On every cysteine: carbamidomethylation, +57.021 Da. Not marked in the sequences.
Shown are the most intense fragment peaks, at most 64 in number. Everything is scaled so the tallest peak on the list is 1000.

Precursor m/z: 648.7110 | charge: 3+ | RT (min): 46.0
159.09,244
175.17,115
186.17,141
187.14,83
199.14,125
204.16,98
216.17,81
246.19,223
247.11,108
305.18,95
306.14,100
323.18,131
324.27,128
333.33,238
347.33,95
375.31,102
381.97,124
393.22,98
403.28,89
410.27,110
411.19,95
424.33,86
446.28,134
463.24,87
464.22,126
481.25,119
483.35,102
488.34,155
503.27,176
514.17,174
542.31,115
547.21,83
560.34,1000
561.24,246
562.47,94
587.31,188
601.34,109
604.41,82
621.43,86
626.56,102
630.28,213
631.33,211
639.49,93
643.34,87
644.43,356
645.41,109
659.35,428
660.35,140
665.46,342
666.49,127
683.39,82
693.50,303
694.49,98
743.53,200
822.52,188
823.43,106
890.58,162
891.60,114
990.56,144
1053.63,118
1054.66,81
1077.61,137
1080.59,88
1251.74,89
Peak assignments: 186.17 [y2-H2O], 204.16 [y2], 347.33 [b6^2+], 483.35 [b4], 488.34 [y5], 587.31 [y6], 601.34 [b10^2+], 626.56 [y12^2+], 644.43 [y7], 645.41 [y7 13C], 665.46 [a6], 693.50 [b6], 694.49 [b6 13C], 743.53 [y8], 890.58 [y9], 1053.63 [y10], 1251.74 [y12]
Top hit: RPTKPIPTYFVGVANVGK
Match probability: 99%
Not ruled out: none found
Chemical formula: C91H146N24O23 | Bond coverage: 9 of 17 | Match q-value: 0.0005 | Precursor neutral mass: 1943.111 Da | Order not fixed by the main ion series: R1-K4, P5-I6, P7-T8, A14-V16, G17-K18

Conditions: The sample was prepared from Trypanosoma brucei. Sample conditions: strain: procyclic form 29-13; material: mitochondrial extract; extract: streptavidin pulldown of biotinylated proteins; genotype: RESC6-TurboID, RESC14 RNAi. Proteins were cut into peptides with trypsin. Acquired on Orbitrap Fusion Lumos with HCD. Fragment tolerance: 0.5 m/z.